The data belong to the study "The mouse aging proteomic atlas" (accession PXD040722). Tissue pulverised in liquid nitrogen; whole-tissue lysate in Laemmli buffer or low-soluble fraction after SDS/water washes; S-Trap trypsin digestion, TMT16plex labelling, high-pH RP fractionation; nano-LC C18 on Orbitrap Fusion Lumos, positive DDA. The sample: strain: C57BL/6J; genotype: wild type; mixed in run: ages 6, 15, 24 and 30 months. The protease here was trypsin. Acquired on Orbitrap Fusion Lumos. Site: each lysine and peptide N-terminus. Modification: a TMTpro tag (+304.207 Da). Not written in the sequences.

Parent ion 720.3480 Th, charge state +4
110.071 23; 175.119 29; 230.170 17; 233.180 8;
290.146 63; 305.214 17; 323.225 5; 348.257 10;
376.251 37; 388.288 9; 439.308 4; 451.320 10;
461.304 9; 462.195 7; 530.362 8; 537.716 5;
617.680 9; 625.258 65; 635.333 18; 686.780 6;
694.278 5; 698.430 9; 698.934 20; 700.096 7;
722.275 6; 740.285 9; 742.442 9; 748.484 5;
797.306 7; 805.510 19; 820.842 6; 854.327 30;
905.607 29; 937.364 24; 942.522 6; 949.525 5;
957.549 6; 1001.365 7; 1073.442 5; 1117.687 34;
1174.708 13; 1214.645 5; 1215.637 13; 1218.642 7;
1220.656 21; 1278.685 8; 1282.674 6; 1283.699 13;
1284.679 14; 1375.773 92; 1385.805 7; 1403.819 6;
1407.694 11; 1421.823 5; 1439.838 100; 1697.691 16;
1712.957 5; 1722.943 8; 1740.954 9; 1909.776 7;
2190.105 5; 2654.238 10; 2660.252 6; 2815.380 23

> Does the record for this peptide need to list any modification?
Yes, the peptide has oxidation on M16 and deamidation on N19.

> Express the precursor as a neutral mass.
The expression (m/z − 1.00728) × 4 evaluates to 2877.363 Da.

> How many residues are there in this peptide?
Residues: 24.

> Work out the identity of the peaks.
y1 +R: 175.119
y2 +D: 290.146
y4 +GD: 462.195
y5 +Y: 625.258
y6 +N[Deamidated]: 740.285
y7 +G: 797.306
y8 +G: 854.327
y9 +M[Oxidation]: 1001.365
b1 +A: 376.251
b3 +PK: 905.607
b5 +PD: 1117.687
b6 +G: 1174.708
b9 +PGG: 1385.805
b14: 1740.954
y6-H2O: 722.275
y9-CH4SO: 937.364
y19-CH4SO: 1697.691
y21-CH4SO: 1909.776
b14-H2O: 1722.943
b19-CH4SO: 2190.105
a1: 348.257
a14: 1712.957
int PKPD: 742.442
H immonium: 110.071
cleaved tag: 305.214

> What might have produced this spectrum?
APKPDGPGGGPGGSHM[Oxidation]GGN[Deamidated]YGDDR - very strong, 98%